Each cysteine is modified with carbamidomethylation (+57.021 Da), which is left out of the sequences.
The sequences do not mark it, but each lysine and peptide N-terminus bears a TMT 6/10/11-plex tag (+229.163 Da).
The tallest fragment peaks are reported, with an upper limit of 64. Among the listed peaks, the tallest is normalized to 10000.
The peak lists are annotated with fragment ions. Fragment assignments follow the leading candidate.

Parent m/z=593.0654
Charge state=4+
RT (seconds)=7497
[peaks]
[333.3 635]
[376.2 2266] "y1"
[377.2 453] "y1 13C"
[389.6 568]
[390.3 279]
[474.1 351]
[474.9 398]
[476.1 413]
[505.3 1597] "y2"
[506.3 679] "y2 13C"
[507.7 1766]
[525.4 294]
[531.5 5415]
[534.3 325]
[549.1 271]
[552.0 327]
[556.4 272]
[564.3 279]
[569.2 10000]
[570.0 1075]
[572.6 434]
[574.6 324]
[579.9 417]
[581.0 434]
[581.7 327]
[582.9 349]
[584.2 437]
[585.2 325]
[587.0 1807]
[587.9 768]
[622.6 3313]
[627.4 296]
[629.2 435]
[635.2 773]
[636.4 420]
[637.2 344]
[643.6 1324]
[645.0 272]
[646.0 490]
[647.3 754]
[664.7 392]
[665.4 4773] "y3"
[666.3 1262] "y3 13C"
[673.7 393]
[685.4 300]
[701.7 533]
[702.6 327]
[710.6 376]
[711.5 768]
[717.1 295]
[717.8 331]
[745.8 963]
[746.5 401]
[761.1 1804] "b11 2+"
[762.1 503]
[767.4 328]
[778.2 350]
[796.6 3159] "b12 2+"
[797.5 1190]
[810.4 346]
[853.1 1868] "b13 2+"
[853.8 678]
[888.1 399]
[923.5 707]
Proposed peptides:
- CHPLVDPEPFVALCEK	99%
Formula: C101[13C]8H171N23[15N]2O29S2 | Calculated mass: 2368.2325 Da | Mass error: -0.0 ppm | Matched intensity: 28% | Bonds covered: 5 of 15 | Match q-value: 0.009 | Protein: von Willebrand factor (VWF, P04275) | Protein's organism: Homo sapiens

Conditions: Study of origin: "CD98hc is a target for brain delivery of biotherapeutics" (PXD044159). The specimen is from Homo sapiens. Digested with trypsin. Tandem mass spectra were obtained on Orbitrap Fusion by means of CID fragmentation. Expect fragment mass errors of up to 0.5 m/z.